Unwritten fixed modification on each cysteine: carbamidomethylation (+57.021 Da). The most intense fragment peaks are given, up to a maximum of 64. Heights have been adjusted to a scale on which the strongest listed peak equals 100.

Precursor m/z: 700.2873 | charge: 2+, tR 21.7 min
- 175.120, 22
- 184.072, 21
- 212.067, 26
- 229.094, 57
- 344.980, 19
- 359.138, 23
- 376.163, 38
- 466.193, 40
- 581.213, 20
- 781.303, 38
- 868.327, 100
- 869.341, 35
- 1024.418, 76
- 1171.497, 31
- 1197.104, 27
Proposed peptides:
- NNFRSAEDCMR	0.90
Theoretical neutral mass: 1398.5769 Da | Share of listed intensity explained: 82% | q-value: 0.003 | Precursor neutral mass: 1398.560 Da | Termini: one end was not made by the enzyme | Order taken from the database: A6-E7, C9-M10
Annotated peaks: y(1) (175.120), y(3) (466.193), y(4) (581.213), y(6) (781.303), y(7) (868.327), y(8) (1024.418), y(9) (1171.497), b(2) (229.094), b(3) (376.163), b(2)-17 (212.067), b(3)-17 (359.138)

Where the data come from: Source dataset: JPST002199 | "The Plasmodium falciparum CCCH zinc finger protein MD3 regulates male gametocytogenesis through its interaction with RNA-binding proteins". The study asks how the CCCH zinc finger protein MD3 controls male gametocyte development in Plasmodium falciparum. Proximity labelling (BioID) of MD3 in gametocytes, followed by mass spectrometry of the biotinylated proteins, was used to map its interaction network. Recorded for this sample: organism: Plasmodium falciparum. Protein cleavage by trypsin. Peptide fragmentation: HCD.